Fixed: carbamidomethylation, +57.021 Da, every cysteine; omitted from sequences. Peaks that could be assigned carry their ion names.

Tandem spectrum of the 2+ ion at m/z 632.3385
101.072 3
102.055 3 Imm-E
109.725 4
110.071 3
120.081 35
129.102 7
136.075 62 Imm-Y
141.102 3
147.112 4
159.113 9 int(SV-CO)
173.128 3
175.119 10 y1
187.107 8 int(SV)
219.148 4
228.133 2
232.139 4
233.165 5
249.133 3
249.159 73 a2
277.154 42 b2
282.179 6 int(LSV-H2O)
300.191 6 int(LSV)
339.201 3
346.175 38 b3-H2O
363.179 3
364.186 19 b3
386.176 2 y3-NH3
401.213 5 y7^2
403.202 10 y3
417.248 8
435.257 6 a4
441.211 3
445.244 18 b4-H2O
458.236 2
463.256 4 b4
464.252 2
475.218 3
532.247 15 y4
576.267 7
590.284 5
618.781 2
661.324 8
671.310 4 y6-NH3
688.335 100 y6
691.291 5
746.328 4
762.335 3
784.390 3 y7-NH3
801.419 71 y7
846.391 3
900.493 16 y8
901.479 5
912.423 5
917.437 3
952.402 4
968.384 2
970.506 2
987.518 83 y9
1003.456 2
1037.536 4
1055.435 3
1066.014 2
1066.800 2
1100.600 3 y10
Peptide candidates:
1) YLSVIGVENNR [secure]
Chemical formula: C55H90N16O18 | Calculated monoisotopic mass: 1262.6619 Da | Mass error: +0.4 ppm | Matched intensity: 78% | Backbone bonds with an ion: 8 of 10 | Source protein: PsbP C-terminal domain-containing protein (AXG93_1881s1140, A0A176W5A0) | Location: 225-235 | Taxon: Marchantia polymorpha
Apparently also in the isolation window: GNKDEAFFAANAAAQESR (3+, m/z 632.96): 590.284 y5 | 661.324 y6 | 762.335 b7 | 917.437 y9

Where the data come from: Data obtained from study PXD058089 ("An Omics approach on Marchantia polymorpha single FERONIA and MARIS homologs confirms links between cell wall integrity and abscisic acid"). The biological source of the sample is Marchantia polymorpha. Sample conditions: run type: fraction series; material: thallus with rhizoids; pooled conditions: Tak-1, Tak-2, Mpfer-1, Mpmri-1; extract: strong cation exchange fractionation; fraction: SCX fraction 8. Cleavage enzyme: trypsin. Peptides were fragmented with HCD and the spectra were recorded on Q Exactive Plus.